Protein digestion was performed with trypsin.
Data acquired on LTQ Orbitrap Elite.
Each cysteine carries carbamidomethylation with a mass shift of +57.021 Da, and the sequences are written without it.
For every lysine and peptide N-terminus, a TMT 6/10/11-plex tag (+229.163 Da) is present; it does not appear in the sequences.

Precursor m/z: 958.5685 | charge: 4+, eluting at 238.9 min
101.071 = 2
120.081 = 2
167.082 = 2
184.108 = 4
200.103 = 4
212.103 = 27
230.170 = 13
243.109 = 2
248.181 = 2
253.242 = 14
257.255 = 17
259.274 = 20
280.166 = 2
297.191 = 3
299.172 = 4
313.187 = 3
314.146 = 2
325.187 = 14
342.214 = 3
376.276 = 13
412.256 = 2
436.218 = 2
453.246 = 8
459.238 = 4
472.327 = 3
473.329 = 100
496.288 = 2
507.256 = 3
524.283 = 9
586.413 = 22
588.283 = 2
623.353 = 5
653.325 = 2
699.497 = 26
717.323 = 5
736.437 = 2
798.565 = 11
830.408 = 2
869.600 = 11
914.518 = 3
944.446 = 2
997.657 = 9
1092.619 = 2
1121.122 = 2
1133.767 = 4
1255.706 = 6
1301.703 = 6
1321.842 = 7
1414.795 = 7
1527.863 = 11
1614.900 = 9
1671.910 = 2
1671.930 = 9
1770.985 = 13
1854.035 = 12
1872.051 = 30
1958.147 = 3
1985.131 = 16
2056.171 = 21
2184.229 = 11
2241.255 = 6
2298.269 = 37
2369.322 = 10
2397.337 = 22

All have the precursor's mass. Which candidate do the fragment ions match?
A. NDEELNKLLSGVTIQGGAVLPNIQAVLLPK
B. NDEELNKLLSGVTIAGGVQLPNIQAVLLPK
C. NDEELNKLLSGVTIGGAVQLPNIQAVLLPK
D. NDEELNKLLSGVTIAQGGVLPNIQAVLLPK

D
b and y ions matched: 24 for A, 24 for B, 23 for C and 29 for D.

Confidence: 99%
Marked peaks:
imm. Q 101.071
internal PN-CO 184.108
internal AQ 200.103
internal PN 212.103
intact tag 230.170
internal QGG 243.109
internal QAV 299.172
internal IAQ 313.187
internal AQGG 314.146
internal LPN 325.187
y1 376.276
internal IQAV 412.256
internal PNIQ 453.246
b2 459.238
y2 473.329
internal PNIQA 524.283
y3 586.413
b3 588.283
internal PNIQAV 623.353
y4 699.497
b4 717.323
y5 798.565
b5 830.408
y6 869.600
b6 944.446
y7 997.657
b16^2 1092.619
b17^2 1121.122
b20^2 1255.706
b7 1301.703
y10 1321.842
b8 1414.795
b9 1527.863
b10 1614.900
b11 1671.930
b12 1770.985
b13-H2O 1854.035
b13 1872.051
b14 1985.131
b15 2056.171
b16 2184.229
b17 2241.255
b18 2298.269
b19 2397.337